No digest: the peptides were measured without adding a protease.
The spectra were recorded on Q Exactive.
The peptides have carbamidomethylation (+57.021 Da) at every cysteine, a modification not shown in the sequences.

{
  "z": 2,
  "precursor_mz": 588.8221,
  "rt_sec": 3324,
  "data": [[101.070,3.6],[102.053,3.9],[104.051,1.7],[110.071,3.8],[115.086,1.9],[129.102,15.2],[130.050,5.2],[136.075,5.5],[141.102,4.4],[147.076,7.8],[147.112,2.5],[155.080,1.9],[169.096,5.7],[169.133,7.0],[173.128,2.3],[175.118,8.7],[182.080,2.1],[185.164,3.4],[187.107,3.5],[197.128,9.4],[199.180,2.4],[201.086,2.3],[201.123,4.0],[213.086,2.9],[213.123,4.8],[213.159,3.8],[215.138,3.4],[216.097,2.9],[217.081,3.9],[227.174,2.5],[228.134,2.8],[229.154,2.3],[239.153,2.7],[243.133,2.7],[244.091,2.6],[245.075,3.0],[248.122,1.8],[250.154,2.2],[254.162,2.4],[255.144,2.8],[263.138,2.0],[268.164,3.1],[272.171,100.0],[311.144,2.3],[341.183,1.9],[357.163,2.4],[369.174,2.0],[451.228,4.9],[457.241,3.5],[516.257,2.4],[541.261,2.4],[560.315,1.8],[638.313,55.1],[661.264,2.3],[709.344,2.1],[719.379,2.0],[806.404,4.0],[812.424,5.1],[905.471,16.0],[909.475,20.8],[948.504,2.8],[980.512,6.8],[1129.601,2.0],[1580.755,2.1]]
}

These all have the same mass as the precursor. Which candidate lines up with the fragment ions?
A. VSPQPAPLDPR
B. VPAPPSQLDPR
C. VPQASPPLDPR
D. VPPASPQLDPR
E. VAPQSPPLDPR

Which one? B, VPAPPSQLDPR. In terms of matched b and y ions, the counts are 4 for A, 8 for B, 5 for C, 6 for D and 5 for E.

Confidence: confident, 99%
Peak assignments:
- immonium Q, 101.070
- int PA-CO, 141.102
- int PA, 169.096
- a2, 169.133
- y1, 175.118
- b2, 197.128
- int DP, 213.086
- int SQ, 216.097
- b3-H2O, 250.154
- y2-H2O, 254.162
- y2-NH3, 255.144
- b3, 268.164
- y2, 272.171
- int PSQLD, 541.261
- int PPSQLD, 638.313
- y7, 812.424
- b9, 905.471
- y8, 909.475
- y9, 980.512